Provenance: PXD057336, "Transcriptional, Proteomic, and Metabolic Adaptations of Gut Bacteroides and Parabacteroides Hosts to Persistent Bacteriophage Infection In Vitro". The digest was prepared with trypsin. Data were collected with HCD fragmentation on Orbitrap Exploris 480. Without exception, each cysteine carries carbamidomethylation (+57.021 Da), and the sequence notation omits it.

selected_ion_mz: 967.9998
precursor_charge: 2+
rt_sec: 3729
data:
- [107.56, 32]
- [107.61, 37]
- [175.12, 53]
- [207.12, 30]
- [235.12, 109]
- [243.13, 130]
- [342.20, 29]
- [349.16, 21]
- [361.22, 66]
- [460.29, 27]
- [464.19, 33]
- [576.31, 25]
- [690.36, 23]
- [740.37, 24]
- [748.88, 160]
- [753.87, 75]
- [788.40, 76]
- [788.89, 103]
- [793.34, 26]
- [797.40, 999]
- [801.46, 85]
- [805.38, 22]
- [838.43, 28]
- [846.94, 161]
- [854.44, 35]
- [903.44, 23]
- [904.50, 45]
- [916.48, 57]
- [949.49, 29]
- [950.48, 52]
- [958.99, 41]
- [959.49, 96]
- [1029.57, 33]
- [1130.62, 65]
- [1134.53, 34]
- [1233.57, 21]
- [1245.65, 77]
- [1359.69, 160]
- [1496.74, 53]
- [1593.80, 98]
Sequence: IEVPHNDTLDNQVVSVR
Chance of being right: 99%
Calculated monoisotopic mass: 1933.9858 Da
Error: -0.4 ppm
Explained intensity: 88%
Bonds covered: 12 of 16
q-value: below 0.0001
Neutral mass: 1933.985 Da
Order taken from the database: I1-E2, N11-V13, S15-V16
Peak annotations: 175.12: y1 | 207.12: PH-CO internal | 235.12: PH internal | 243.13: b2 | 342.20: b3 | 349.16: PHN internal | 361.22: y3 | 460.29: y4 | 464.19: PHND internal | 576.31: b5 | 690.36: b6 | 748.88: y13^2 | 788.40: y14-H2O^2 | 788.89: y14-NH3^2 | 797.40: y14^2 | 801.46: y7 | 805.38: b7 | 838.43: y15-NH3^2 | 846.94: y15^2 | 916.48: y8 | 958.99: p-H2O^2 | 959.49: p-NH3^2 | 1029.57: y9 | 1130.62: y10 | 1134.53: b10 | 1245.65: y11 | 1359.69: y12 | 1496.74: y13 | 1593.80: y14